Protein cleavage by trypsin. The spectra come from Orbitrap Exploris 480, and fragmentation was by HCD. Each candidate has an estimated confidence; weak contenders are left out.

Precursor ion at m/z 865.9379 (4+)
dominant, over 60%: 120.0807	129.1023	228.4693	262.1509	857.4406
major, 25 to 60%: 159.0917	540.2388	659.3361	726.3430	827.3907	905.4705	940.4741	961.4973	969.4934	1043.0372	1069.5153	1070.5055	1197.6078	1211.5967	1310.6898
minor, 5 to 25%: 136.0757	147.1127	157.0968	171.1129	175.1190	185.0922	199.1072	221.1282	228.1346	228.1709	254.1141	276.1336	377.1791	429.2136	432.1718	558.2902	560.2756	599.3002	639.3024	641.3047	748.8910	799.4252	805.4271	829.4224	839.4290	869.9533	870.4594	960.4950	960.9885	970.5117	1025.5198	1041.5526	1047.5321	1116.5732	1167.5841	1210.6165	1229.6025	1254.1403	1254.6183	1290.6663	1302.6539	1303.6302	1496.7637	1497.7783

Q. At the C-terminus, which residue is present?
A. Arginine, written R.

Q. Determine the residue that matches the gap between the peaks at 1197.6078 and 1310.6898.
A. The match is leucine or isoleucine (L/I): gap 113.0820, residue mass 113.0841.

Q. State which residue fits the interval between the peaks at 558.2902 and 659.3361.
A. The gap amounts to 101.0459; the matching residue is threonine (T) at residue mass 101.0477.

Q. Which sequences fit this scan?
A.
1) VKDSQTPTPSSTFFQAELWIKELTSVYDSR	firm, 99%

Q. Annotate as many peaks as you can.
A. y1 (175.1190) | y2 (262.1509) | y3 (377.1791) | y4 (540.2388) | y5 (639.3024) | y6 (726.3430) | y7 (827.3907) | y8 (940.4741) | y9 (1069.5153) | y10 (1197.6078) | y10^2 (599.3002) | y11 (1310.6898) | y12 (1496.7637) | y12^2 (748.8910) | y13^2 (805.4271) | y14^2 (869.9533) | y15^2 (905.4705) | y16^2 (969.4934) | y17^2 (1043.0372) | y18^2 (1116.5732) | y20^2 (1210.6165) | y21^2 (1254.1403) | y22^2 (1302.6539) | b2 (228.1709) | b5 (558.2902) | b6 (659.3361) | b8 (857.4406) | b8^2 (429.2136) | b12 (1229.6025) | y16-H2O^2 (960.4950) | y16-NH3^2 (960.9885) | b8-H2O (839.4290) | b12-H2O (1211.5967) | internal PS-CO (157.0968) | internal TP-CO (171.1129) | internal PS (185.0922) | internal TP (199.1072) | internal FQ (276.1336) | internal DSQT (432.1718) | imm. F (120.0807) | imm. Y (136.0757) | imm. W (159.0917) | y14^2 isotope (870.4594) | y16-NH3^2 isotope (961.4973) | y12 isotope (1497.7783)